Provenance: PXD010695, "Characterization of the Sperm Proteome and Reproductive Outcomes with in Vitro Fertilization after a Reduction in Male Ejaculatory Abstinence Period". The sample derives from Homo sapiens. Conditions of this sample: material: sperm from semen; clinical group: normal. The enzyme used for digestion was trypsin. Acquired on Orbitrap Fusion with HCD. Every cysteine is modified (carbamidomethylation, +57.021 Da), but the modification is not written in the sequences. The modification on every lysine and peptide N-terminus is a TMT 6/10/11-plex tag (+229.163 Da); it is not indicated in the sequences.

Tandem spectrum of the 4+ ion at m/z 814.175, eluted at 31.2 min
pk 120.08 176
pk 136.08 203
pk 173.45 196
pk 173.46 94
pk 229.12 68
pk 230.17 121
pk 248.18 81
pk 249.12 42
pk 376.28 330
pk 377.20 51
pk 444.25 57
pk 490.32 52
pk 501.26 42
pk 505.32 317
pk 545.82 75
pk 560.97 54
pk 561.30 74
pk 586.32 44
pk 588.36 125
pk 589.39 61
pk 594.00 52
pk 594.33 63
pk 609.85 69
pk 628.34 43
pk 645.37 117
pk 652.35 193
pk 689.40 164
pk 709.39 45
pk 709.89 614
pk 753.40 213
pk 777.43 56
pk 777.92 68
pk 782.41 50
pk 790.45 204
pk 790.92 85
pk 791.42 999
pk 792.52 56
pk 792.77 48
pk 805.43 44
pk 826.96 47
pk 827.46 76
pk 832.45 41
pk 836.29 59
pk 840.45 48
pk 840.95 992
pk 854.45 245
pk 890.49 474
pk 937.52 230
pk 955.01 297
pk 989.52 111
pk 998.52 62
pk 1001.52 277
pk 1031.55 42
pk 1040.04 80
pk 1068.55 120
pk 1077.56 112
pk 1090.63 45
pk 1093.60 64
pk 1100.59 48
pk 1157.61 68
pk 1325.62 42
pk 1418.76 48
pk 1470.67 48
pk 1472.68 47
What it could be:
  IKW[+31.9898]GDAGAEYVVESTGVFTTM[+15.9949]EK (85%)
Mods: dioxidation on W3 and oxidation on M21
Chemical formula: C137[13C]12H232N29[15N]3O46S
Calculated mass: 3252.6833 Da
Explained intensity: 81%
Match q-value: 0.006
Protein match: Glyceraldehyde-3-phosphate dehydrogenase (GAPDH, P04406)
Organism: Homo sapiens
Fragment matches: 376.28 [y(1)], 505.32 [y(2)], 652.35 [y(3)], 753.40 [y(4)], 377.20 [y(4)(2+)], 854.45 [y(5)], 1001.52 [y(6)], 501.26 [y(6)(2+)], 1100.59 [y(7)], 1157.61 [y(8)], 1090.63 [b(5)], 545.82 [b(5)(2+)], 609.85 [b(7)(2+)], 645.37 [b(8)(2+)], 1418.76 [b(9)], 709.89 [b(9)(2+)], 791.42 [b(10)(2+)], 840.95 [b(11)(2+)], 890.49 [b(12)(2+)], 955.01 [b(13)(2+)], 998.52 [b(14)(2+)], 1077.56 [b(16)(2+)], 588.36 [y(3)-CH4SO], 689.40 [y(4)-CH4SO], 790.45 [y(5)-CH4SO], 937.52 [y(6)-CH4SO], 1093.60 [y(8)-CH4SO], 782.41 [b(10)-H2O(2+)], 989.52 [b(14)-H2O(2+)], 1040.04 [b(15)-H2O(2+)], 1068.55 [b(16)-H2O(2+)], 229.12 [VE internal], 249.12 [FT internal], 120.08 [immonium F], 136.08 [immonium Y], 230.17 [cleaved tag]